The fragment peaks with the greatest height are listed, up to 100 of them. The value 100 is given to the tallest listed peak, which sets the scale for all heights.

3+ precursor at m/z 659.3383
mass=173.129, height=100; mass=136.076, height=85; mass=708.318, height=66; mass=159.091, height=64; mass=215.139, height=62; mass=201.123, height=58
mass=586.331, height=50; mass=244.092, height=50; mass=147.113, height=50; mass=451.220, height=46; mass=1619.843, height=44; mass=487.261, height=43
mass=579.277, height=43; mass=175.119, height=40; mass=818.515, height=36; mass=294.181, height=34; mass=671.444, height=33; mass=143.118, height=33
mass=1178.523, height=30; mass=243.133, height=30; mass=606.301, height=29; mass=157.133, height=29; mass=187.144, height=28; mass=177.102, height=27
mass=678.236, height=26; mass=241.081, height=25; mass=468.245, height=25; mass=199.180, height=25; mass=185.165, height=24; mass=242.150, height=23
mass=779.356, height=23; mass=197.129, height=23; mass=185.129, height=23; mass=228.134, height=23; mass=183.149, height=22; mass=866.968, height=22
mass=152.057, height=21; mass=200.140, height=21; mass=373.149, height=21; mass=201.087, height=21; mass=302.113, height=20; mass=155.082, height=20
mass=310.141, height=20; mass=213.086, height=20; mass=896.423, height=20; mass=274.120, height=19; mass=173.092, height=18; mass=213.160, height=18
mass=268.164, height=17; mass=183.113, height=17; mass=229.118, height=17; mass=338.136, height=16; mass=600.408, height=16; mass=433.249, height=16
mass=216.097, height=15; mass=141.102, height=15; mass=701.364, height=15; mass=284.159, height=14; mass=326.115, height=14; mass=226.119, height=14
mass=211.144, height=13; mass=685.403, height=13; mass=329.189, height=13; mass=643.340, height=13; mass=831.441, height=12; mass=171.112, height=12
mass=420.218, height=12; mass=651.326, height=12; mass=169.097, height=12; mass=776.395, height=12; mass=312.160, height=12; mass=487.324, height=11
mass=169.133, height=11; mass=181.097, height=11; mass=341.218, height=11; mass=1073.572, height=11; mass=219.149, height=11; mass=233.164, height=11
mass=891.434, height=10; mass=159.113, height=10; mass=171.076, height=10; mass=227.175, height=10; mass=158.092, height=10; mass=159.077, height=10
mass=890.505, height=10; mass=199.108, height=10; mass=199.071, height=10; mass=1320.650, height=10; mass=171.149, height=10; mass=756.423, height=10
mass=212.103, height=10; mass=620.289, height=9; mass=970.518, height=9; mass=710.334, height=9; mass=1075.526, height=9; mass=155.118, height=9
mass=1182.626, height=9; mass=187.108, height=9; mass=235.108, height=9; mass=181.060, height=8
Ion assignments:
175.119 y1 +R
329.189 y3 +PG
487.261 y5 +GT
586.331 y6 +V
685.403 y7 +V
468.245 y9^2 +D[Cation:Na]I
1320.650 y13
1619.843 y16 +SVL
866.968 y17^2 +L
244.092 b2 +DQ
1178.523 b11
158.092 y1-17
1073.572 y11-18
216.097 a2
Leading candidate: DQLSVLDNGVDIVVGTPGR plus a sodium ion in place of a proton (+21.982 Da), site not determined
Conf.: fairly confident
Protein: ATP-dependent RNA helicase DDX1 (Ddx1, Q91VR5) | Protein positions: 331-349 | Protein's organism: Mus musculus | Neutral mass: 1974.993 Da

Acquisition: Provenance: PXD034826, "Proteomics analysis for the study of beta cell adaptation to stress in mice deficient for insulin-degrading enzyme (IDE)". Sample from Mus musculus. Sample conditions: strain: NOD; material: pancreatic islets. Peptides were generated by digestion with trypsin. Mass spectrometer: timsTOF. These are deconvoluted peaks, so an ion of higher charge, the precursor included, can appear at its 1+ m/z.